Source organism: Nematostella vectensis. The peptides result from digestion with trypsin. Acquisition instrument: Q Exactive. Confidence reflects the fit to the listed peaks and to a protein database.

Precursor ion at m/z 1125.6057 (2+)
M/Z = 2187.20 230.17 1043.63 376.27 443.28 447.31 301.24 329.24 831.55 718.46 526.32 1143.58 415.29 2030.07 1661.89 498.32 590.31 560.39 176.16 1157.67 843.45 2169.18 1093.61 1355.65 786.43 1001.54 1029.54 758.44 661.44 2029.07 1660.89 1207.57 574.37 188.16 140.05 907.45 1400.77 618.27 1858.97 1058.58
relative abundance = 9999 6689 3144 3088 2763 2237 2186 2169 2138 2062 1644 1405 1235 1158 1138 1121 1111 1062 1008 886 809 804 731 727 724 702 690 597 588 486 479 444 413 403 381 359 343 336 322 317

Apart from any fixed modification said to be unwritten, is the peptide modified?
Yes, the peptide carries a TMT 6/10/11-plex tag on the N-terminus, oxidation on M3 and a TMT 6/10/11-plex tag on K16.

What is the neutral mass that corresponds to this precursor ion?
2249.197 Da, calculated as (m/z − 1.00728) × 2.

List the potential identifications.
(tmt)-VNM(ox)PYGWNPDIGTLAK(tmt) (0.99)

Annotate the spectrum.
y1	376.27
y2	447.31
y3	560.39
y4	661.44
y5	718.46
y6	831.55
y8	1043.63
y9	1157.67
y11	1400.77
y13	1660.89
b1	329.24
b2	443.28
b3	590.31
b6	907.45
b8	1207.57
b3-CH4SO	526.32
b5-CH4SO	786.43
b6-CH4SO	843.45
b7-CH4SO	1029.54
b8-CH4SO	1143.58
b10-CH4SO	1355.65
a1	301.24
a2	415.29
internal PYGWN	618.27
tag ion	230.17

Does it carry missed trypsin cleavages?
No missed sites.

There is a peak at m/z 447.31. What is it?
Ion y2 is the peak at m/z 447.31: the last 2 residues (AK), charge 1+.